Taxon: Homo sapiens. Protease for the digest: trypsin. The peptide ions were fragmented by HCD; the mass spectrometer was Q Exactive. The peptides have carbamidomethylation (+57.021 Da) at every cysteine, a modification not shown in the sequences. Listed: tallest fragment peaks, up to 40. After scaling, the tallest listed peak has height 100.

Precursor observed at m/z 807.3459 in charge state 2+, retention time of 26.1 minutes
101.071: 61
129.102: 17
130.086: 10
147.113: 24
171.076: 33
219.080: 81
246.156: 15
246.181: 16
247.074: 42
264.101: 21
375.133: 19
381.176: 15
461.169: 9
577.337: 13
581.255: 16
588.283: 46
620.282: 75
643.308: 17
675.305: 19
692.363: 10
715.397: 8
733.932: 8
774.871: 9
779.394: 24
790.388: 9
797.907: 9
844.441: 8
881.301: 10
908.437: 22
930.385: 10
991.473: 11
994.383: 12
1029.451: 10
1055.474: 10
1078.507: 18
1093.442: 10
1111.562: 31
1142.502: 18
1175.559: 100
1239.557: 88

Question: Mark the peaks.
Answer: 147.113 is y(1), 246.181 is y(2), 577.337 is y(5), 692.363 is y(6), 779.394 is y(7), 908.437 is y(8), 1055.474 is y(9), 1142.502 is y(10), 1239.557 is y(11), 620.282 is y(11)++, 247.074 is b(2), 375.133 is b(3), 129.102 is y(1)-H2O, 130.086 is y(1)-NH3, 715.397 is y(7)-CH4SO, 844.441 is y(8)-CH4SO, 991.473 is y(9)-CH4SO, 1078.507 is y(10)-CH4SO, 1175.559 is y(11)-CH4SO, 588.283 is y(11)-CH4SO++, 675.305 is y(12)-H2O++, 219.080 is a(2), 461.169 is internal PSM[Oxidation]E, 101.071 is Q immonium

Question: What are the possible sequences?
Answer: DMQPSM[Oxidation]ESDM[Oxidation]ALVK 99%

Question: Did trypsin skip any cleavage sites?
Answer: There are none.

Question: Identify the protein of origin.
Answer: Microtubule-associated protein 4 (MAP4, P27816), residues 291 to 304.